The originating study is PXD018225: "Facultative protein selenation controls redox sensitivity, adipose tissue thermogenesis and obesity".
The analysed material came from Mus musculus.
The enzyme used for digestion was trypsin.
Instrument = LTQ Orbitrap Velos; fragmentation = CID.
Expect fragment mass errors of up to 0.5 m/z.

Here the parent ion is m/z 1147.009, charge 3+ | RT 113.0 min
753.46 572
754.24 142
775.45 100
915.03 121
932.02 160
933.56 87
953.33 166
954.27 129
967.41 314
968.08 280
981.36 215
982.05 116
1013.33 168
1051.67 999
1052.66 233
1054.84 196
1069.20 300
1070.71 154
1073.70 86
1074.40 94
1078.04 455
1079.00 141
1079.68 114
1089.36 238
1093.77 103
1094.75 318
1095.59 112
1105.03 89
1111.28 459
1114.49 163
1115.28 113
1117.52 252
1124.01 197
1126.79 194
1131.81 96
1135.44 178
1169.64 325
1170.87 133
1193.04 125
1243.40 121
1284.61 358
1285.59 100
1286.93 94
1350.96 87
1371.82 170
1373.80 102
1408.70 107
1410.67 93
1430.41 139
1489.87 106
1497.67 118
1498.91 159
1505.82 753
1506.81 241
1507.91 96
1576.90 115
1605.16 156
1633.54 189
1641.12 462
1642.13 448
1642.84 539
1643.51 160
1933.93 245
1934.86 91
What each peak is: y9^2 753.46 | y15^3 915.03 | y10^2 932.02 | b12^2 967.41 | y19^3 1051.67 | y12-18^2 1069.20 | y12^2 1078.04 | y20^3 1089.36 | y13^2 1135.44 | b8 1169.64 | y14^2 1193.04 | b15^2 1243.40 | b9 1284.61 | b9 iso1 1285.59 | y15^2 1371.82 | b17^2 1373.80 | y8 1408.70 | b18^2 1430.41 | y9 1505.82 | y9 iso1 1506.81 | y19^2 1576.90 | y20^2 1633.54 | b12 1933.93 | b12 iso1 1934.86
Top candidate: (ac)-MLPLSIK(tmt)DDEYK(tmt)PPK(tmt)FNLFGK(tmt) [very strong, 99%]
Modified residues: acetylation on the N-terminus, a TMT 6/10/11-plex tag on K7, a TMT 6/10/11-plex tag on K12, a TMT 6/10/11-plex tag on K15 and a TMT 6/10/11-plex tag on K21
Chemical formula: C151[13C]16H264N30[15N]4O40S
Matched intensity: 48%
Backbone bonds with an ion: 12 of 20
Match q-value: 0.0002
Neutral mass: 3438.005 Da